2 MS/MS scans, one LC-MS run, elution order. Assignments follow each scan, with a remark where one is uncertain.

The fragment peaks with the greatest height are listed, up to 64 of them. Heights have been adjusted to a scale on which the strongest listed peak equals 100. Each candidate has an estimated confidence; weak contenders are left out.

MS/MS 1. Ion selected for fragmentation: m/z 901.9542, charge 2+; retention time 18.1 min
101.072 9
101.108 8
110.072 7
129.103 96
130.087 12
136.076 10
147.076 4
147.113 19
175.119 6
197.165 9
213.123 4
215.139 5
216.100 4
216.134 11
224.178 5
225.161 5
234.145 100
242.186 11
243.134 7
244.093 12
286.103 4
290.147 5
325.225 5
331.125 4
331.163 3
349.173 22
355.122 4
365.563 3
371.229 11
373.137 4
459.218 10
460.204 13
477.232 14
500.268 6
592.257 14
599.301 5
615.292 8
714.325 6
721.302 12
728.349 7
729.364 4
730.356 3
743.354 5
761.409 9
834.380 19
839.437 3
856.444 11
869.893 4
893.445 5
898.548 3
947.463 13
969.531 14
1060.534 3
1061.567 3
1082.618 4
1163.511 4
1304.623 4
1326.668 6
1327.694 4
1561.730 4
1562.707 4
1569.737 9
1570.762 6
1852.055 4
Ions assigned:
101.072  imm. Q
101.108  a1
129.103  y1-H2O
130.087  y1-NH3
147.113  y1
215.139  internal-LE-CO
216.100  internal-DQ-CO
216.134  y2-H2O
224.178  b2-H2O
225.161  b2-NH3
234.145  y2
242.186  b2
243.134  internal-LE
244.093  internal-DQ
331.125  internal-QN[+0.9840]S
331.163  y3-H2O
349.173  y3
355.122  internal-EDQ-H2O
371.229  b3
373.137  internal-EDQ
459.218  y4-H2O
460.204  y4-NH3
477.232  y4
500.268  b4
592.257  y5
615.292  b5
721.302  y6
743.354  b6
834.380  y7
856.444  b7
893.445  prec-NH3 2+
947.463  y8
969.531  b8
1060.534  y9
1082.618  b9
1326.668  b11
1561.730  y13
1569.737  b13
Best match: KLEEDQIILEDQN[+0.9840]SK (near certain, 99%)
Bond coverage: 13 of 14

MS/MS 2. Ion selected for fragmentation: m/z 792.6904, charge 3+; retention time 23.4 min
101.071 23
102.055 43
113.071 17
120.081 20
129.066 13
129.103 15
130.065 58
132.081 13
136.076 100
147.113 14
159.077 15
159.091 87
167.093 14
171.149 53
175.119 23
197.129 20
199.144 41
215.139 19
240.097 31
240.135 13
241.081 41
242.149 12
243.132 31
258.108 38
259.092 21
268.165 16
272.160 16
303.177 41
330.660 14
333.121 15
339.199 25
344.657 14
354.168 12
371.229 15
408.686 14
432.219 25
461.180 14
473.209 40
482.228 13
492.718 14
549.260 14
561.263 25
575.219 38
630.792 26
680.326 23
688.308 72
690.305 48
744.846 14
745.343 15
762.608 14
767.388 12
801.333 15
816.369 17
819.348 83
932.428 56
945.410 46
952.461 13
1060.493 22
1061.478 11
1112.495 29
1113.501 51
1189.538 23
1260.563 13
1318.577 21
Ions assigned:
101.071  imm. Q
102.055  imm. E
175.119  y1
240.097  internal-EGA-H2O
258.108  internal-EGA
303.177  y3
333.121  b2
432.219  y4
461.180  b3
561.263  y5
575.219  b4
688.308  b5
690.305  y6
801.333  y7-H2O
816.369  b6
819.348  y7
932.428  y8
945.410  b7
1060.493  y9
1189.538  y10
1318.577  y11
Best match: [+57.0215]-M[+15.9949]QQNIQELEEQLEEEEGAR (likely, 70%) / another sequence or form (long shot, 30%)

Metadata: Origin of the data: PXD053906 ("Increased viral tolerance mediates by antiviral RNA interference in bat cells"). The material is from Pteropus alecto. PaKi cells infected with SINV-GFP (MOI 0.5, 24 h); lysates immunoprecipitated with J2 anti-dsRNA or IgG on Protein A/G beads, eluted in SDS buffer; nanoLC-MS/MS on Easy-nLC 1000 with Q Exactive; label-free intensity quantification. Recorded for this sample: strain: PaKi (bat kidney cell line); material: cell lysate immunoprecipitate; treatment: Sindbis virus (SINV-GFP) infection; dose: MOI 0.5; time: 24 h post infection; extract: J2 anti-dsRNA antibody pull-down. The peptides result from digestion with trypsin. Precursors were fragmented using HCD; instrument: Q Exactive HF.